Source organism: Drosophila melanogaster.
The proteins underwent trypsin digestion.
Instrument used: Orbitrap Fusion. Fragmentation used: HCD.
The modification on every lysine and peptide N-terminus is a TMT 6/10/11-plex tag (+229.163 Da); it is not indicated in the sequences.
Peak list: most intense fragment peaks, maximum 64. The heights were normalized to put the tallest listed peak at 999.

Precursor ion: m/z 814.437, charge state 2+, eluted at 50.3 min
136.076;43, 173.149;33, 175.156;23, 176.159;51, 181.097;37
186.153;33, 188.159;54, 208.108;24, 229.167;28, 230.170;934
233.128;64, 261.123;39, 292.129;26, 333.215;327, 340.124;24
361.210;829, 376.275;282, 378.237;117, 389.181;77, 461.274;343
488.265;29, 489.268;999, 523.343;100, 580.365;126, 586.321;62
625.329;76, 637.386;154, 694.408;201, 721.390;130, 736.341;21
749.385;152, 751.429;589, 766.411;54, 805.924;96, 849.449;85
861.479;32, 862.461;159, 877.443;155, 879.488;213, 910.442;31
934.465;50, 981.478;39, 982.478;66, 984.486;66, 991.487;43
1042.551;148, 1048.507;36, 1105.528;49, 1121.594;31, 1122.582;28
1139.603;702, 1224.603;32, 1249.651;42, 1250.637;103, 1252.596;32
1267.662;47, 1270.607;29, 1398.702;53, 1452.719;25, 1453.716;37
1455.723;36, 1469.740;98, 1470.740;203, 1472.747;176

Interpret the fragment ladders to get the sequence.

Precursor m/z = 814.437, charge = 2+, neutral mass = 1626.859 Da.

y ladder, starting at 19.018 for water plus a proton, read from the C-terminus:
y1 376.275: +357.257 = K(+229.16)
y2 523.343: +147.068 = F
y3 580.365: +57.022 = G
y4 637.386: +57.021 = G
y5 694.408: +57.022 = G
y6 751.429: +57.021 = G
y7 879.488: +128.059 = Q
y8 1042.551: +163.063 = Y
y9 1139.603: +97.052 = P
y10 1267.662: +128.059 = Q
Taking the last y ion from MH+ leaves 360.20 = M with the terminal +229.16

Series: b; read from: N-terminus; start: a proton (1.007):
b1 361.210: +360.203 = M with the terminal +229.16
b2 489.268: +128.058 = Q
b3 586.321: +97.053 = P
b4 749.385: +163.064 = Y
b5 877.443: +128.058 = Q
b6 934.465: +57.022 = G
b7 991.487: +57.022 = G
b8 1048.507: +57.020 = G
b9 1105.528: +57.021 = G
b10 1252.596: +147.068 = F
Subtract the last b ion from the whole peptide (MH+, less water): 357.26 = K(+229.16)

The match is the peptide MQPYQGGGGFK. Its calculated mass is 1626.859 Da.

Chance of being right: 0.99
Interpreted peaks:
- b2, 489.268
- whole tag, 230.170
- b1, 361.210
- y9, 1139.603
- y6, 751.429
- a2, 461.274
- a1, 333.215
- y1, 376.275
- y7, 879.488
- y5, 694.408
- y7-NH3, 862.461
- b5, 877.443
- y4, 637.386
- b4, 749.385
- y8, 1042.551
- a4, 721.390
- y3, 580.365
- y10-NH3, 1250.637
- y2, 523.343
- prec-NH3^2+, 805.924
- a5, 849.449
- internal QPY, 389.181
- internal PY-CO, 233.128
- b3, 586.321
- b6, 934.465
- b9, 1105.528
- y10, 1267.662
- Y immonium, 136.076
- b7, 991.487
- internal PY, 261.123
- b8, 1048.507
- a10, 1224.603
- b10, 1252.596
- y9-NH3, 1122.582
- internal YQ, 292.129